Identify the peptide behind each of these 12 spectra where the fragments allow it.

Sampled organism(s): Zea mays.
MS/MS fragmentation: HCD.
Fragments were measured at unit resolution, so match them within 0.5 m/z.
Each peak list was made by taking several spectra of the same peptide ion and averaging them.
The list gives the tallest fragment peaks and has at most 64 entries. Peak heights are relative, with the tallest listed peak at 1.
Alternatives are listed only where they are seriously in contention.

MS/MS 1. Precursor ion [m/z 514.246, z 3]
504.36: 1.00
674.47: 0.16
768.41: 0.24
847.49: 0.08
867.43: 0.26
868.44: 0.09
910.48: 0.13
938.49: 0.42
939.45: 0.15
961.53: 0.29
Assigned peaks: {"y4": 504.36, "y6": 674.47, "y9": 961.53, "b8": 867.43, "b9": 938.49, "a9": 910.48, "b8+i": 868.44, "b9+i": 939.45}
Candidate: VDLDHN[Deamidated]GDAVSELR
How sure: 90%
PTMs: deamidation on N6

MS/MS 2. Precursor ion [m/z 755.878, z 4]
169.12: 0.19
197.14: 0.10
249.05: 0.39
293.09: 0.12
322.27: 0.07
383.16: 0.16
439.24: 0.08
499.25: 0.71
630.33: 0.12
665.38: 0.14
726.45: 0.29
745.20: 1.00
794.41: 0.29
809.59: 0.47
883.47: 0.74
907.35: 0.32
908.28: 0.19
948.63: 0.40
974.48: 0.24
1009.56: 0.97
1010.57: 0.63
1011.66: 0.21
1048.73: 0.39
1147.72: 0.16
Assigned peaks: {"y5": 499.25, "y7": 726.45, "y10": 1009.56, "y12(2+)": 630.33, "y15(2+)": 745.20, "y16(2+)": 809.59, "y18(2+)": 948.63, "y20(2+)": 1048.73, "b2": 249.05, "b21(2+)": 1147.72, "b7-H2O": 794.41, "b8-H2O": 907.35, "a3": 322.27, "b8-H2O+i": 908.28, "y10+i": 1010.57}
Candidate: TFTSMDELISDYETGALHPADVKPALAK
How sure: 90%
PTMs: none

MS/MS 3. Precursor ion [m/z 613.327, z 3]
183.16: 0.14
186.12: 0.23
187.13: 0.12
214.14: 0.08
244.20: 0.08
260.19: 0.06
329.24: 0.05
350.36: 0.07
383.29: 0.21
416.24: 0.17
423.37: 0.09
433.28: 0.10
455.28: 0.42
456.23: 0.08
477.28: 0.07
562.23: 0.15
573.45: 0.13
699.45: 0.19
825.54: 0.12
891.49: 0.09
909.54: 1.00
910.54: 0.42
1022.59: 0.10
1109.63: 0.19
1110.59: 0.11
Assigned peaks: {"y4": 433.28, "y5": 562.23, "y6": 699.45, "y6(2+)": 350.36, "y8": 909.54, "y8(2+)": 455.28, "y9": 1022.59, "y10": 1109.63, "b4": 416.24, "y2-NH3": 244.20, "y8-H2O": 891.49, "b2-NH3": 186.12, "y8+i": 910.54, "y10+i": 1110.59}
Candidate: SDNVLSLSIPLHEATNK
How sure: 90%
PTMs: none

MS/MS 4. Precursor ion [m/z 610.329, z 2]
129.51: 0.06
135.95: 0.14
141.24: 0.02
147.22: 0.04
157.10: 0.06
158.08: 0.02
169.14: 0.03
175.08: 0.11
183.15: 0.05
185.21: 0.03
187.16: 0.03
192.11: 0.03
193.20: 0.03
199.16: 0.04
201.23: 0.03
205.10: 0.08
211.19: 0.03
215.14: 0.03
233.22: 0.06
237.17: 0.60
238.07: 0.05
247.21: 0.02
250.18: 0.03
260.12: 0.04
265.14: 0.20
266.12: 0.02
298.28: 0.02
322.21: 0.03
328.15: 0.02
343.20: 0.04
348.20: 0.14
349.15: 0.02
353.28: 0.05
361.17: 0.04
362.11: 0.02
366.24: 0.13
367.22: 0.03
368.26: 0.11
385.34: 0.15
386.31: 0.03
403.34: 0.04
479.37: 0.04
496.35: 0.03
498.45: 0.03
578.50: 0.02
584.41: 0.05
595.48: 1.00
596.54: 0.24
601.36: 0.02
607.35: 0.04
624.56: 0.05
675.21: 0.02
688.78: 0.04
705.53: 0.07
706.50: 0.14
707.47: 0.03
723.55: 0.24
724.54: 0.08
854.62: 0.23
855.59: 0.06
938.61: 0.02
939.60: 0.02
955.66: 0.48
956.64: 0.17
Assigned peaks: {"y1": 175.08, "y3": 385.34, "y4": 498.45, "y5": 595.48, "y5(2+)": 298.28, "y6": 723.55, "y7": 854.62, "y8": 955.66, "b2": 265.14, "b3": 366.24, "y3-NH3": 368.26, "y5-NH3": 578.50, "y6-NH3": 706.50, "y8-NH3": 938.61, "b2-H2O": 247.21, "b3-H2O": 348.20, "b4-H2O": 479.37, "b5-H2O": 607.35, "a2": 237.17, "y3+i": 386.31, "y5+i": 596.54, "y6-NH3+i": 707.47, "y6+i": 724.54, "y7+i": 855.59, "y8+i": 956.64}
Candidate: TYTMQPLPLR
How sure: 99%
PTMs: none

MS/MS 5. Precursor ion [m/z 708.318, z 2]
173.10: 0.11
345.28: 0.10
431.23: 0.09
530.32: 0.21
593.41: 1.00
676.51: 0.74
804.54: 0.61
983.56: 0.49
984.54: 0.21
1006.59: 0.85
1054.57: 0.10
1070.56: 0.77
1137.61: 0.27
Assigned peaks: {"y5": 593.41, "y8": 983.56, "y9": 1070.56, "b6": 676.51, "b5-H2O": 530.32, "y8+i": 984.54}
Candidate: VDMSDQFGM[Oxidation]TLR
How sure: 90%
PTMs: oxidation on M9

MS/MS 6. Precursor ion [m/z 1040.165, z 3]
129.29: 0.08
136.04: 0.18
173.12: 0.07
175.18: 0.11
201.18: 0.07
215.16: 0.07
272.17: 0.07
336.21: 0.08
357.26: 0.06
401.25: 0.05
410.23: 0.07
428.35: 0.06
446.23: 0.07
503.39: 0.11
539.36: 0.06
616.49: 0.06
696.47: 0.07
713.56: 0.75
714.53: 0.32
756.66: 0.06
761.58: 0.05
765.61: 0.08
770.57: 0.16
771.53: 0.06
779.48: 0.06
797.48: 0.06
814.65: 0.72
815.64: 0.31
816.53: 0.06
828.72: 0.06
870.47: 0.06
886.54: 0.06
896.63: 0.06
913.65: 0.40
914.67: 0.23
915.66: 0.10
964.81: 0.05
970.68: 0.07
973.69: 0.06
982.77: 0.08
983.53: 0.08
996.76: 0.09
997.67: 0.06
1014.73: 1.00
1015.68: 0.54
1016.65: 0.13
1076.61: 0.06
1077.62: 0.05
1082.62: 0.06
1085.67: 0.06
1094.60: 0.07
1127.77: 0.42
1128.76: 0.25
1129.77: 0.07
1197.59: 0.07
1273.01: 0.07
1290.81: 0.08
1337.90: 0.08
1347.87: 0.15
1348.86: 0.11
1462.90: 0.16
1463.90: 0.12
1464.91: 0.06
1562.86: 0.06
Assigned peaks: {"y5": 503.39, "y6": 616.49, "y7": 713.56, "y8": 814.65, "y9": 913.65, "y10": 1014.73, "y11": 1127.77, "y12": 1290.81, "y13": 1347.87, "y14": 1462.90, "b15(2+)": 779.48, "b17(2+)": 886.54, "y7-NH3": 696.47, "y8-NH3": 797.48, "y9-NH3": 896.63, "b3-H2O": 272.17, "b15-H2O(2+)": 770.57, "b21-H2O(2+)": 1094.60, "y1 or b2": 175.18, "b19(2+) or y10-H2O": 996.76, "imm. Y": 136.04, "y7+i": 714.53, "y8+i": 815.64, "y9+i": 914.67, "y10+i": 1015.68, "y11+i": 1128.76, "y13+i": 1348.86, "y14+i": 1463.90}
Candidate: SSN[Deamidated]GVEGEETDHNSLVDGYITVTPLGALSR
How sure: 85%
Other possibilities: SSNGVEGEETDHN[Deamidated]SLVDGYITVTPLGALSR (10%)
These differ only in where the modification sits.
PTMs: deamidation on N3

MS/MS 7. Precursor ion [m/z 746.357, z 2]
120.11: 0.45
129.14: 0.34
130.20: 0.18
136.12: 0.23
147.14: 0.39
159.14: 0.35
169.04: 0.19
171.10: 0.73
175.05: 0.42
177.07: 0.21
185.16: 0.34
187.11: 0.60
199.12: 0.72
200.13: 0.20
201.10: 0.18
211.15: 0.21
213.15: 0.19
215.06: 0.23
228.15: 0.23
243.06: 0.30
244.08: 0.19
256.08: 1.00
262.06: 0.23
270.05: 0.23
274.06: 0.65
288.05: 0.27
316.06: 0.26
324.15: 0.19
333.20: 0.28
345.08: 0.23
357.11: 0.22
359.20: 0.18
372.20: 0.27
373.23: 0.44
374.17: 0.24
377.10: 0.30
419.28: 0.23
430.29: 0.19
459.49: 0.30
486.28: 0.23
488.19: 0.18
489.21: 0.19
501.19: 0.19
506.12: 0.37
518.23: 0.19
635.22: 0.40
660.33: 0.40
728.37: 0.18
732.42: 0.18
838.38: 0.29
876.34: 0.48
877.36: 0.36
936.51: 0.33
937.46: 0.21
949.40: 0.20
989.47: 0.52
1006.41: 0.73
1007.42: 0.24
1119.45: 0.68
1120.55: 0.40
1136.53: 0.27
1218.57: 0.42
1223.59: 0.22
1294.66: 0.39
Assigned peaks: {"y1": 147.14, "y2": 262.06, "y3": 377.10, "y4": 506.12, "y5": 635.22, "y7": 877.36, "y8": 1006.41, "y9": 1119.45, "y10": 1218.57, "b2": 175.05, "b3": 274.06, "b4": 373.23, "b5": 486.28, "y1-H2O": 129.14, "y3-H2O": 359.20, "y4-H2O": 488.19, "y4-NH3": 489.21, "y7-H2O(2+)": 430.29, "b3-H2O": 256.08, "y8+i": 1007.42, "y9+i": 1120.55}
Candidate: SSVVIEEIEEDDK
How sure: 99%
PTMs: none

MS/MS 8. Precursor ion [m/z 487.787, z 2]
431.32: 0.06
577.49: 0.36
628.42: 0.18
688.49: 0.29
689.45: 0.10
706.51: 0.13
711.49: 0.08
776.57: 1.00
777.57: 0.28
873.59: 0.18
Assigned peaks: {"y5": 577.49, "y7": 776.57, "y8": 873.59, "y6-NH3": 688.49, "b7-H2O": 711.49, "y6-NH3+i": 689.45, "y7+i": 777.57}
Candidate: TPAQLFAVK
How sure: 90%
PTMs: none

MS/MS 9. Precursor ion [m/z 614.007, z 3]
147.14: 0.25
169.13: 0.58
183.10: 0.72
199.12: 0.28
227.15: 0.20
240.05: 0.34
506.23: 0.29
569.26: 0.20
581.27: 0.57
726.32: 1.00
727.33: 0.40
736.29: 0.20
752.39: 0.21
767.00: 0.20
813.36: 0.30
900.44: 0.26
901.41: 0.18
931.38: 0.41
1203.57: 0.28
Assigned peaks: {"y1": 147.14, "y6": 726.32, "y7": 813.36, "y8": 900.44, "y11": 1203.57, "y16(3+)": 581.27, "b7": 752.39, "y2-NH3": 227.15, "b5-H2O": 506.23, "a2": 169.13, "y6+i": 727.33, "y8+i": 901.41}
Candidate: VPITIIDTSSSPEQKPK
How sure: 90%
PTMs: none

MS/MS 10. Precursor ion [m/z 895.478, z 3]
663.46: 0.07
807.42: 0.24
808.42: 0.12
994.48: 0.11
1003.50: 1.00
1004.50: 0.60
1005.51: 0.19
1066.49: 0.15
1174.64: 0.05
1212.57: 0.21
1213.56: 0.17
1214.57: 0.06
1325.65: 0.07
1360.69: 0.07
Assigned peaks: {"y9": 807.42, "y11": 1003.50, "b10": 994.48, "b12": 1212.57, "b13": 1325.65, "b13(2+)": 663.46, "y9+i": 808.42, "y11+i": 1004.50, "b12+i": 1213.56}
Candidate: SAPHNLLGGFAFIGEGIPVATGAAFAAK
How sure: 60%
Other possibilities: something else (40%)

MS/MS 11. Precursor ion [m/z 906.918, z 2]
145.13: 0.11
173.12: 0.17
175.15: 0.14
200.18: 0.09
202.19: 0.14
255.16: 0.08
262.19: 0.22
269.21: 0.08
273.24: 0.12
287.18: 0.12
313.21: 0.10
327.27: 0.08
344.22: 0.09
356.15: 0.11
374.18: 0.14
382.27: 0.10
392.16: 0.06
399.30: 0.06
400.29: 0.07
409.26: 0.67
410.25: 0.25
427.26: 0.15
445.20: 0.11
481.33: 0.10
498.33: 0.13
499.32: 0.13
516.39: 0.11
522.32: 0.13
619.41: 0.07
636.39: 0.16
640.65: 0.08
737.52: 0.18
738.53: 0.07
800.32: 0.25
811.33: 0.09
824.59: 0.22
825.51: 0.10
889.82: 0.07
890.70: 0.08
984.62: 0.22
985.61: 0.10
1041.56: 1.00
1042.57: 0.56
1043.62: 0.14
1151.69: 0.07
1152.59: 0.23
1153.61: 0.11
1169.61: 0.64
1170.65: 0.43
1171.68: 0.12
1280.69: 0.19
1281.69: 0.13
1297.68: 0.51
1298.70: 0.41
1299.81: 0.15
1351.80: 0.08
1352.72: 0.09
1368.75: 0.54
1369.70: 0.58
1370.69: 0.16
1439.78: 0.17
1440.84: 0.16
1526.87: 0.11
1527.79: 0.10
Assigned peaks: {"y1": 175.15, "y2": 262.19, "y3": 409.26, "y4": 522.32, "y5": 636.39, "y6": 737.52, "y7": 824.59, "y8": 984.62, "y9": 1041.56, "y10": 1169.61, "y11": 1297.68, "y12": 1368.75, "y13": 1439.78, "y14": 1526.87, "b2": 173.12, "b3": 287.18, "b4": 374.18, "b5": 445.20, "b6": 516.39, "y3-NH3": 392.16, "y5-NH3": 619.41, "y10-H2O": 1151.69, "y10-NH3": 1152.59, "y11-NH3": 1280.69, "y11-H2O(2+)": 640.65, "y12-NH3": 1351.80, "b3-H2O": 269.21, "b4-H2O": 356.15, "b5-H2O": 427.26, "b6-H2O": 498.33, "a2": 145.13, "y3+i": 410.25, "y6+i": 738.53, "y7+i": 825.51, "y8+i": 985.61, "y9+i": 1042.57, "y10-NH3+i": 1153.61, "y10+i": 1170.65, "y11-NH3+i": 1281.69, "y11+i": 1298.70, "y13+i": 1440.84, "y14+i": 1527.79}
Candidate: TANSAAQQGC[Carbamidomethyl]STNIFSR
How sure: 99%
PTMs: carbamidomethylation on C10

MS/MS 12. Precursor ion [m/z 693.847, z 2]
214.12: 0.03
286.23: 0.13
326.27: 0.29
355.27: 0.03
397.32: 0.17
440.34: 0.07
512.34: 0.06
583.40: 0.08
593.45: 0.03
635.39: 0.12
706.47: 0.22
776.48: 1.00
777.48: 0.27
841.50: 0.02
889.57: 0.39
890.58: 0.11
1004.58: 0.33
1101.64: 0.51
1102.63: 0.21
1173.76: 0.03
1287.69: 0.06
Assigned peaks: {"y8": 776.48, "y9": 889.57, "y10": 1004.58, "y11": 1101.64, "y13": 1287.69, "b3": 286.23, "y13-H2O(2+)": 635.39, "b6-H2O": 593.45, "a4": 355.27, "a6": 583.40, "y8+i": 777.48, "y9+i": 890.58, "y11+i": 1102.63}
Candidate: VDAPDLAASGIDSR
How sure: 90%
PTMs: none